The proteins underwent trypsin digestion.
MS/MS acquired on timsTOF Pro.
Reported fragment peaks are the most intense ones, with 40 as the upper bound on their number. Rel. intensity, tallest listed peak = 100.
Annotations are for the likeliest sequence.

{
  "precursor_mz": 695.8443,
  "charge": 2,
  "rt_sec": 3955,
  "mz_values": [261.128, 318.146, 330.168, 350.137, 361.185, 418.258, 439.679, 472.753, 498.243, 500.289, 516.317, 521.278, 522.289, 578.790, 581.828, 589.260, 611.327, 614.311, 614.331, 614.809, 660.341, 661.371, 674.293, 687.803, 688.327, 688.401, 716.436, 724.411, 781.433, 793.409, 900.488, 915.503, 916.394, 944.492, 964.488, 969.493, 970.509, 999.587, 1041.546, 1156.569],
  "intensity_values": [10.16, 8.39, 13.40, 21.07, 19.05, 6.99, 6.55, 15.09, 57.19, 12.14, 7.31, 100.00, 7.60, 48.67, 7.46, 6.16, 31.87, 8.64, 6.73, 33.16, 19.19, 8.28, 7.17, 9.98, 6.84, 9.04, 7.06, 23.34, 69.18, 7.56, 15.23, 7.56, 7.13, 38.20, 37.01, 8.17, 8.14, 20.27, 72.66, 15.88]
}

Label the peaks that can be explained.
361.185 → y3
498.243 → y4
611.327 → y5
724.411 → y6
781.433 → y7
944.492 → y8
472.753 → y8++
1041.546 → y9
521.278 → y9++
1156.569 → y10
578.790 → y10++
614.311 → y11++
350.137 → b3
318.146 → PYG internal

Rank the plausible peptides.
YADPYGLLHEGR, secure